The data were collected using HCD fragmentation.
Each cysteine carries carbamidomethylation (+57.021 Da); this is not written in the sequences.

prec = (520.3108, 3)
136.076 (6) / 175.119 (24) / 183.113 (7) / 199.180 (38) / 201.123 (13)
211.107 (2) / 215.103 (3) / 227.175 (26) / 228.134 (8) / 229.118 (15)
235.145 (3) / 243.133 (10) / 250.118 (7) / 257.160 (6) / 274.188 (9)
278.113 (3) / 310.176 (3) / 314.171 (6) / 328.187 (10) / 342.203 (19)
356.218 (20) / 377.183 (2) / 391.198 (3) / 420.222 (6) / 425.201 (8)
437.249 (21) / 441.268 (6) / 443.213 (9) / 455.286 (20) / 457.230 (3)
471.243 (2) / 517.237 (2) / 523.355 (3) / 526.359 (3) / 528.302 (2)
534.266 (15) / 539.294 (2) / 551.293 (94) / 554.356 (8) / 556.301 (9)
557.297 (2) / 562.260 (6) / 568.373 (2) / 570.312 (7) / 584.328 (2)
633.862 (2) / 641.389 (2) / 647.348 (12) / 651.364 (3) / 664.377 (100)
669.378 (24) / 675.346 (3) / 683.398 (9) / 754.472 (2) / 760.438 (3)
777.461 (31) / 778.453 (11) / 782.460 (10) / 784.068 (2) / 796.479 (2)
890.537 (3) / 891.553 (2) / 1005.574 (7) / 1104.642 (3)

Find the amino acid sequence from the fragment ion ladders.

The precursor has m/z 520.3108 and charge 3+, which gives a neutral mass of 1557.911 Da.

The y series is read from the C-terminus and starts from water plus a proton (19.018):
y1 175.119: +156.101 = R
y2 274.188: +99.069 = V
y3 437.249: +163.061 = Y
y4 551.293: +114.044 = N
y5 664.377: +113.084 = L/I
y6 777.461: +113.084 = L/I
y7 890.537: +113.076 = L/I
y8 1005.574: +115.037 = D
y9 1104.642: +99.068 = V
Last y ion to whole peptide (MH+): 454.28 = an open gap

b-ion series, N-terminus onward, starting at 1.007 (a proton):
b2 227.175: +226.168 = a mass that would fit L/I + L/I
b3 356.218: +129.043 = E
b4 455.286: +99.068 = V
b5 554.356: +99.070 = V
b6 669.378: +115.022 = D
b7 782.460: +113.082 = L/I

Together the steps give [gap 226.168]EVVDLLLNYVR, with each open stretch written as its mass. Read L as L or I.

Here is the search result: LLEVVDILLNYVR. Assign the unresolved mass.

Gap 226.168 -> LL (226.168)
Its calculated mass is 1557.913 Da, and the precursor gives 1557.911.

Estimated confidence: 99%
Annotation: 175.119 y1+, 274.188 y2+, 437.249 y3+, 551.293 y4+, 664.377 y5+, 777.461 y6+, 890.537 y7+, 1005.574 y8+, 1104.642 y9+, 227.175 b2+, 356.218 b3+, 455.286 b4+, 554.356 b5+, 669.378 b6+, 782.460 b7+, 257.160 y2-NH3+, 420.222 y3-NH3+, 534.266 y4-NH3+, 647.348 y5-NH3+, 760.438 y6-NH3+, 651.364 b6-H2O+, 199.180 a2+, 526.359 a5+, 641.389 a6+, 754.472 a7+, 201.123 internal EV-CO, 211.107 internal EV-H2O, 215.103 internal VD, 228.134 internal LN, 229.118 internal EV, 243.133 internal LE, 250.118 internal NY-CO, 278.113 internal NY, 310.176 internal EVV-H2O, 314.171 internal VVD, 328.187 internal EVV, 342.203 internal LEV, 377.183 internal NYV, 391.198 internal LNY, 441.268 internal LEVV, 443.213 internal EVVD, 136.076 imm. Y